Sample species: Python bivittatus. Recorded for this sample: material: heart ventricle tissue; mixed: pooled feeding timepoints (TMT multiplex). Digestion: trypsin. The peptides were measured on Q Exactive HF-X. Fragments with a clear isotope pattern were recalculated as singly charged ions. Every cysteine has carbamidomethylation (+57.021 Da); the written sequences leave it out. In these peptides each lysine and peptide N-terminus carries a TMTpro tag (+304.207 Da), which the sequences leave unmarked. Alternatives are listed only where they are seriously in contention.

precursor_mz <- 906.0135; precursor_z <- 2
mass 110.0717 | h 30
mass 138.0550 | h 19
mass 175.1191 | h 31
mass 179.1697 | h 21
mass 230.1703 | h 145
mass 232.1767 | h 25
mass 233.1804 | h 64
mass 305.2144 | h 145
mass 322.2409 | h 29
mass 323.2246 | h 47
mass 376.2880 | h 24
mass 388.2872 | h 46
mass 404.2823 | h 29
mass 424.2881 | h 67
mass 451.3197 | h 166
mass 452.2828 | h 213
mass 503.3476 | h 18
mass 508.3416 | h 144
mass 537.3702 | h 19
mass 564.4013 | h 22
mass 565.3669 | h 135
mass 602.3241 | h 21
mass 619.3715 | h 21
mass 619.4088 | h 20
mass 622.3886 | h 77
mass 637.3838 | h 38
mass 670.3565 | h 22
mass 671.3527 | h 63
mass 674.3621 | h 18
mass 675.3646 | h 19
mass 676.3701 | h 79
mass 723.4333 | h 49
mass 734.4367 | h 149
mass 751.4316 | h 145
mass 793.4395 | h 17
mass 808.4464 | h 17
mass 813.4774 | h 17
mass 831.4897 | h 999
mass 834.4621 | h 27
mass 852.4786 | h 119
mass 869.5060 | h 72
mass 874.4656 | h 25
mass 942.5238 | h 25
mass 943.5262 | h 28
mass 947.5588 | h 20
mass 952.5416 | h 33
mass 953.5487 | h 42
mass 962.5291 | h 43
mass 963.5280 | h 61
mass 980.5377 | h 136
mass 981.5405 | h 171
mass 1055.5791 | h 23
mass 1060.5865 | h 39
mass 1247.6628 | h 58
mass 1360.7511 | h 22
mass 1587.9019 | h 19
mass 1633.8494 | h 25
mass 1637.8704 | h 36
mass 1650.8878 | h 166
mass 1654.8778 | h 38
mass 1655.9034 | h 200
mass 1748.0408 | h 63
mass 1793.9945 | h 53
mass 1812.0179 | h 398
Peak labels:
y1 +K 451.3197
y2 +G 508.3416
y3 +E 637.3838
y4 +P 734.4367
y5 +P 831.4897
y7 +TQ 1060.5865
b1 +F 452.2828
b2 +L 565.3669
b3 +G 622.3886
b4 +E 751.4316
b5 +T 852.4786
b6 +Q 980.5377
y3-H2O 619.3715
y5-H2O 813.4774
y6-NH3 942.5238
b5-H2O 834.4621
b6-H2O 962.5291
a1 424.2881
a2 537.3702
a4 723.4333
a6 952.5416
whole tag 305.2144
y6-NH3 isotope 943.5262
Candidate peptides: {"FLGETQPPEGK": 0.99}
Chemical formula: C70[13C]14H133N15[15N]4O24; Monoisotopic mass: 1810.0122 Da; Intensity explained: 55%; Cleavages seen: 10 of 10; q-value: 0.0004; Taxon: Python bivittatus; Residues whose order the peaks leave open: none